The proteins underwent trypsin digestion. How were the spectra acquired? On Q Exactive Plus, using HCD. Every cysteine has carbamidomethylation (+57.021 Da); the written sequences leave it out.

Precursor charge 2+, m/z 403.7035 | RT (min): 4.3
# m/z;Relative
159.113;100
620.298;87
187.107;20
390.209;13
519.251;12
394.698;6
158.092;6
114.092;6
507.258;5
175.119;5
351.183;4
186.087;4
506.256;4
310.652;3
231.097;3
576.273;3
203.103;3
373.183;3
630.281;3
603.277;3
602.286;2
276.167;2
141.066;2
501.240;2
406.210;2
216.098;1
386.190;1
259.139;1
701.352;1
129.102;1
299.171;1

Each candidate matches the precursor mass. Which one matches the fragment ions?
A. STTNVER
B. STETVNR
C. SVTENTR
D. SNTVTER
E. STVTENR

(C)
Matched b and y ion counts: 2 for A, 1 for B, 7 for C, 1 for D and 2 for E.

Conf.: 0.99
Matched peaks: y(1)-NH3 at 158.092 | a(2) at 159.113 | y(1) at 175.119 | b(2) at 187.107 | TE-CO internal at 203.103 | NT internal at 216.098 | TE internal at 231.097 | y(2)-NH3 at 259.139 | y(2) at 276.167 | y(5)^2 at 310.652 | y(6)-H2O^2 at 351.183 | y(3)-NH3 at 373.183 | y(3) at 390.209 | p-H2O^2 at 394.698 | y(4)-H2O at 501.240 | y(4) at 519.251 | y(5)-H2O at 602.286 | y(5)-NH3 at 603.277 | y(5) at 620.298 | y(6)-H2O at 701.352